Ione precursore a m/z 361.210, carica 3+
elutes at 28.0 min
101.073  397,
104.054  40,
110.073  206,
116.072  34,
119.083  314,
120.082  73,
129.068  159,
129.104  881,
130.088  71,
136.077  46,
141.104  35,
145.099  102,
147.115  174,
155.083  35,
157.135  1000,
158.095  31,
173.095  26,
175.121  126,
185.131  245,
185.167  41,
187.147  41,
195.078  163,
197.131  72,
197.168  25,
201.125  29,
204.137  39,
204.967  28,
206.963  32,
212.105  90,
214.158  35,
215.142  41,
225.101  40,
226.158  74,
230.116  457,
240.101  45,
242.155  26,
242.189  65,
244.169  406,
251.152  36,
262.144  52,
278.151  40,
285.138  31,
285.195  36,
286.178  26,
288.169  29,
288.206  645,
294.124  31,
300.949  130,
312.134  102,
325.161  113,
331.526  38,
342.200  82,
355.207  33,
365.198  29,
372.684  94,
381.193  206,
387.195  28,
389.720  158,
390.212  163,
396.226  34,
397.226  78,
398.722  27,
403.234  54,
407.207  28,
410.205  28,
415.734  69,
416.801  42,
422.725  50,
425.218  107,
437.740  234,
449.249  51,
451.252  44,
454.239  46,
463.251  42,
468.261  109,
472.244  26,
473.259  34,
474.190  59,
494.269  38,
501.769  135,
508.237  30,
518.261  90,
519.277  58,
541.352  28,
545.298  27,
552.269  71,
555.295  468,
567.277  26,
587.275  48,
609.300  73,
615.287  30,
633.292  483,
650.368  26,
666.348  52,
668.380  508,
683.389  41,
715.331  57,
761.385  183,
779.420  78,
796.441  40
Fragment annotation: y1 (147.115), y2 (244.169), y4 (468.261), y5 (555.295), y5 2+ (278.151), y6 (668.380), y7 (796.441), y7 2+ (398.722), y8 2+ (449.249), b2 (185.131), b3 (286.178), y1-H2O (129.104), y1-NH3 (130.088), y2-H2O (226.158), y6-H2O (650.368), y7-NH3 (779.420), y7-H2O 2+ (389.720), y7-NH3 2+ (390.212), b4-H2O (396.226), a2 (157.135), precursor-H2O 3+ (355.207), internal-SSH-H2O (294.124), internal-SSH (312.134), internal-LSSH (425.218), Imm-Q (101.073), Imm-H (110.073)
Assignment: ALTQLSSHPK
Confidence: 99%
Alternatives: none
Modified residues: none
Monoisotopic mass: 1080.5928 Da
Bond coverage: 7 of 9
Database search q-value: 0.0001
Residues the ladder does not order: A1-L2, S7-H8

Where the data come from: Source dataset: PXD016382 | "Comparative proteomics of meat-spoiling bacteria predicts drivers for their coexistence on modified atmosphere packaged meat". Sample details: material: bacterial cells; medium: meat simulation medium; time: exponential growth phase. Peptides were generated by digestion with trypsin. Instrument and fragmentation method: Q Exactive HF-X, HCD.